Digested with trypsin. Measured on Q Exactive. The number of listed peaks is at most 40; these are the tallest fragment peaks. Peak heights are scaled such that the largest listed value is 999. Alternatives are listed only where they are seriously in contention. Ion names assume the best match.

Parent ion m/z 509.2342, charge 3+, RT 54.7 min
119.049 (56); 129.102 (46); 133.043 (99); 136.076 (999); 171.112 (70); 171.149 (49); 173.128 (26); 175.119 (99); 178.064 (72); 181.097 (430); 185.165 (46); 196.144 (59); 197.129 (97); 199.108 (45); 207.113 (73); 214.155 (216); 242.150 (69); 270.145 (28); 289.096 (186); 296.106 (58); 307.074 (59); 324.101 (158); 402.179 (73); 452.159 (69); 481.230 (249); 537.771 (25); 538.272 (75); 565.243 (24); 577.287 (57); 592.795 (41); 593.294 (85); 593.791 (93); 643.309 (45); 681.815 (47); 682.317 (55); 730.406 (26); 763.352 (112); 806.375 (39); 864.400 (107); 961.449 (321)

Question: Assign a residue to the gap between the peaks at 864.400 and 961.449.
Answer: Subtraction gives 97.049, which matches the residue mass of proline (P) (97.053).

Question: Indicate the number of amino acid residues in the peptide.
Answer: The peptide has 12 residues.

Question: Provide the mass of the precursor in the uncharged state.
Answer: Using (m/z − 1.00728) × 3, the mass is 1524.681 Da.

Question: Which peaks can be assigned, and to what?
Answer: 136.076 -> Y immonium; 181.097 -> internal PT-H2O; 961.449 -> y(8); 481.230 -> y(8)(2+); 214.155 -> internal QL-CO; 289.096 -> internal C[+57.0215]Q; 324.101 -> b(2); 763.352 -> parent(2+); 864.400 -> y(7); 133.043 -> C(cam) immonium; 175.119 -> y(1); 402.179 -> internal C[+57.0215]QL; 171.112 -> internal PT-CO; 242.150 -> internal QL; 452.159 -> b(3); 296.106 -> a(2); 577.287 -> y(4); 682.317 -> y(11)(2+) isotope; 681.815 -> y(11)(2+); 199.108 -> internal PT; 592.795 -> y(10)-H2O(2+); 537.771 -> y(9)(2+); 565.243 -> b(4)

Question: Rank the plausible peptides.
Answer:
1. YC[+57.0215]QLPTGEC[+57.0215]NKR (99%)

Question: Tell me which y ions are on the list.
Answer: y1, y4, y7, y8, y9 and y11.

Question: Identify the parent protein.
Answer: Probable serine protease inhibitor (THAPSDRAFT_23814, B8C789, Thalassiosira pseudonana), residues 43 to 54; the same sequence is also encoded elsewhere (other genes: 1).

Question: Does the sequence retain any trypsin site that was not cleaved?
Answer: 1, on the C-terminal side of K11.

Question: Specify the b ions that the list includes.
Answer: b2, b3 and b4.